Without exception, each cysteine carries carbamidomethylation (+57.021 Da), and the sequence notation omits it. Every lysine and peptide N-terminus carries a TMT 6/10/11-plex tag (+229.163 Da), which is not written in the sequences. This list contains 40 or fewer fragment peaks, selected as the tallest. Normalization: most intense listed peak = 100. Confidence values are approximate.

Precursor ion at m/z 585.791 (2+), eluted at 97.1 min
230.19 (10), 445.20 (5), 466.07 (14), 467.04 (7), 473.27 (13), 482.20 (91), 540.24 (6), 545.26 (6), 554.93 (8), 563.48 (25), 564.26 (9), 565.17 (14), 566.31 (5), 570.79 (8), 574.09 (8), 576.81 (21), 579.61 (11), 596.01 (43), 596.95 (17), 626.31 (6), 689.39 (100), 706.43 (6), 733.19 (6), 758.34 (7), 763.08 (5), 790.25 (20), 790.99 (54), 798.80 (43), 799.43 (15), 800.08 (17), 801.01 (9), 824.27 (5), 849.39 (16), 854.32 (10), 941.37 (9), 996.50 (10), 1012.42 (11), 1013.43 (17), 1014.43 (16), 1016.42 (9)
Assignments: 482.20 y3; 854.32 y7; 473.27 b3; 689.39 b5; 849.39 b6; 996.50 b7; 445.20 a3; 576.81 prec-H2O^2
First choice: SGVTDCFR
How sure: near certain
Calculated monoisotopic mass: 1169.5702 Da | Share of listed intensity explained: 38% | From protein: Electrogenic aspartate/glutamate antiporter SLC25A13, mitochondrial (Slc25a13, F1LZW6) | Organism: Rattus norvegicus | Neutral mass: 1169.567 Da | Residues the ladder does not order: G2-V3, T4-D5

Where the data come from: This sample is of Rattus norvegicus origin. Recorded for this sample: strain: Han Wistar (RjHan:WI); time: 12 weeks on diet; diet: CDAA and CSAA animals mixed in one TMT plex. For digestion, trypsin was used. Instrument used: Orbitrap Fusion Lumos. Fragmentation used: CID. Low-resolution MS/MS; allow 0.5 m/z on fragment masses.